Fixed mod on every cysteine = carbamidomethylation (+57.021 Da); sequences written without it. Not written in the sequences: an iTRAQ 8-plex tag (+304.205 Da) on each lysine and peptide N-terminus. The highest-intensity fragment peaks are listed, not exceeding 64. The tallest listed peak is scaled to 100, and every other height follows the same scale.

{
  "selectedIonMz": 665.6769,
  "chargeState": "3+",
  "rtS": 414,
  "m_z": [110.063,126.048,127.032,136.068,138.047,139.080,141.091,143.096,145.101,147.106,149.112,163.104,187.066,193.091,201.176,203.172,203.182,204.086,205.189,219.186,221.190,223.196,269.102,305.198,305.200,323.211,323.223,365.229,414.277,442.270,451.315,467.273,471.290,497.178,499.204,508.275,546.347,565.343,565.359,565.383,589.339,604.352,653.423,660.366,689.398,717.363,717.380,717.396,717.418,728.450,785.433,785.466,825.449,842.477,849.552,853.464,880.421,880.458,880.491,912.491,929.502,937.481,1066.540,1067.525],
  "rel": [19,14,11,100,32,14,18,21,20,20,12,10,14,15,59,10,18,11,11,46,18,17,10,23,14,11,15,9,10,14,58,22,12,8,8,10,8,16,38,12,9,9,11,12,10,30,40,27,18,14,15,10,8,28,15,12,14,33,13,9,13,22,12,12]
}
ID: PSGGGGYGESGGYNK - near certain
Chemical formula: C72[13C]14H131N23[15N]2O29
Calculated mass: 1993.9955 Da
Precursor mass error: +6.7 ppm
Matched intensity: 23%
Bonds covered: 9 of 14
Residues the ladder does not order: P1-G5, G12-Y13
Matched peaks:
451.315,y(1)
471.290,b(2)-18
565.359,y(2)
660.366,b(5)
717.380,b(6)
785.433,y(4)
825.449,y(5)-17
842.477,y(5)
880.458,b(7)
929.502,y(6)
937.481,b(8)

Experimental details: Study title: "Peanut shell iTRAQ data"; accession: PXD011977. Sample: Arachis hypogaea. Protease: trypsin. The peptides were measured on TripleTOF 5600.